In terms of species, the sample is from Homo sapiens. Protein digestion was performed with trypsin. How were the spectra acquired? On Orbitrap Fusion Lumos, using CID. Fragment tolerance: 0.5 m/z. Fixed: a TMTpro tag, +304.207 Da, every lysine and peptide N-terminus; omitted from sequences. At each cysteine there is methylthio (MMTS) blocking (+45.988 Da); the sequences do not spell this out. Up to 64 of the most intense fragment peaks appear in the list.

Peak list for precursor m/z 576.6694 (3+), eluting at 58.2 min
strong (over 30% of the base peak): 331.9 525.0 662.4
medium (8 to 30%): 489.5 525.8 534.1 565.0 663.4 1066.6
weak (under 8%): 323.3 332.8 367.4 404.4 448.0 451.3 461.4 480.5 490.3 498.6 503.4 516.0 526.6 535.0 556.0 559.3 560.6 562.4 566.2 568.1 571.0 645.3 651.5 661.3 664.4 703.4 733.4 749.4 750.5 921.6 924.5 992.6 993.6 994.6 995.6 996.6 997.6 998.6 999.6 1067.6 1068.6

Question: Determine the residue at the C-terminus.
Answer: Lysine (K)

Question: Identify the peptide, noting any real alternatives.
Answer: GAGLGFSTAPNK, 99%

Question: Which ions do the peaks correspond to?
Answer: 331.9 y3(2+), 367.4 y4(2+), 404.4 b6(2+), 451.3 y1, 489.5 b8-H2O(2+), 525.0 b9-H2O(2+), 534.1 b9(2+), 662.4 y3, 663.4 y3 13C, 921.6 y6, 995.6 b8, 1066.6 b9

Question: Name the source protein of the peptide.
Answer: Lysine-rich nucleolar protein 1 (KNOP1, Q1ED39), residues 431 to 442.

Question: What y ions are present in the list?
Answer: y1, y3, y4 and y6.

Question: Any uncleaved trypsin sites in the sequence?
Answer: Count: 0.

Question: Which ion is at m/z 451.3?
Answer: m/z 451.3 corresponds to y1, i.e. the last residue (K), charge 1+.